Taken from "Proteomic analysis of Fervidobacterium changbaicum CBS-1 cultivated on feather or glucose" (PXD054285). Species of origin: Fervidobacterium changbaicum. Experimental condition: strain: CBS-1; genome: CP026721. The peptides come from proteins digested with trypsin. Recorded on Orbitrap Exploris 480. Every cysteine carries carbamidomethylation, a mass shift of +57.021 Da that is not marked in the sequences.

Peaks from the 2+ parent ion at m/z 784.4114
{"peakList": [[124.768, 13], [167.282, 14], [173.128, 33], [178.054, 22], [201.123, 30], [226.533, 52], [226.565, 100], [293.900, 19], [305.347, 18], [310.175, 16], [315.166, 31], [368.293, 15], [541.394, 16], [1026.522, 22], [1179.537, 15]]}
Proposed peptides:
#1 TVNVQQSVSAMIYK - 90%
Modifications: none
Elemental formula: C68H114N18O22S
Calculated monoisotopic mass: 1566.8076 Da
Precursor error: +0.4 ppm
Explained intensity: 32%
Bond coverage: 4 of 13
Measured neutral mass: 1566.808 Da
Order taken from the database: T1-V2, V4-Q5, Q6-I12, Y13-K14
What each peak is: 310.18 y2 | 1026.52 y9 | 201.12 b2 | 315.17 b3 | 173.13 a2